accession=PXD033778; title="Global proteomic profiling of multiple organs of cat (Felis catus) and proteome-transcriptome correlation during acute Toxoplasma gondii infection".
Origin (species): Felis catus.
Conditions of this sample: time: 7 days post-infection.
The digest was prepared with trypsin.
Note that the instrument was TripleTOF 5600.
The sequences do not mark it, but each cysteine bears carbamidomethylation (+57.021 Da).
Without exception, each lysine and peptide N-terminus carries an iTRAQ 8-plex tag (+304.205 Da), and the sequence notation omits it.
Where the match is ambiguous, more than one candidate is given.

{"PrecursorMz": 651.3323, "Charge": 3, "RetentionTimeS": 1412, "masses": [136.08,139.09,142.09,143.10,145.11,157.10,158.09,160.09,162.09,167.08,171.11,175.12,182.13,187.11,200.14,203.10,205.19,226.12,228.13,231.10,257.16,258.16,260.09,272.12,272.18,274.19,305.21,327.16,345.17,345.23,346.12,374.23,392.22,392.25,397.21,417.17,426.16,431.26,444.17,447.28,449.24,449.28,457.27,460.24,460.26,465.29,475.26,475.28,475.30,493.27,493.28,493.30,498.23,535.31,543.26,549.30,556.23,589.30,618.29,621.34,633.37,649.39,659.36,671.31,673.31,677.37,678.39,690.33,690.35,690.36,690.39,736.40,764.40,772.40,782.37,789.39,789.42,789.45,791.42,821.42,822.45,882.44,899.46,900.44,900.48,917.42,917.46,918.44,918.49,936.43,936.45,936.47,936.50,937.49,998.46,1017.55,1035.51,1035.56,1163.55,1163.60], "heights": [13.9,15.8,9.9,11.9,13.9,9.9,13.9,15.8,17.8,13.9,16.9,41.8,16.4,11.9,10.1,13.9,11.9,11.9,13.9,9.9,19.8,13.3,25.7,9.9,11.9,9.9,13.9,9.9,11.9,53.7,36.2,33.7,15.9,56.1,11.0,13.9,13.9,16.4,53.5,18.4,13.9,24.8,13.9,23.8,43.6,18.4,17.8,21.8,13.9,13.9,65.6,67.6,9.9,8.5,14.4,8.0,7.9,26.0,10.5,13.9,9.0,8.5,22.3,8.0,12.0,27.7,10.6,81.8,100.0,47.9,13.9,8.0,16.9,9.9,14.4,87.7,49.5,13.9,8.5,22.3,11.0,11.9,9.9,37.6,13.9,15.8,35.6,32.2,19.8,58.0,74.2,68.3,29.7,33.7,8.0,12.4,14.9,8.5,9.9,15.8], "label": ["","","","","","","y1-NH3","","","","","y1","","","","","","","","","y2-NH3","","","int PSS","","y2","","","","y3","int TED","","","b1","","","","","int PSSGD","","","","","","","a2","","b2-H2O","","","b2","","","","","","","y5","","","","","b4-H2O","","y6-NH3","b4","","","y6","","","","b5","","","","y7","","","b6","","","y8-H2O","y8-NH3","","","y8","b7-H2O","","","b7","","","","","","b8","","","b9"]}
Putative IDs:
1. STPSSGDVQVTEDAVR - 99%
Modifications: only the fixed ones | Monoisotopic mass: 1950.9801 Da | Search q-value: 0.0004 | Protein match: Transcription initiation factor IIF subunit alpha (GTF2F1, A0ABI8ASG4) | Protein positions: 445-460 | Observed mass: 1950.975 Da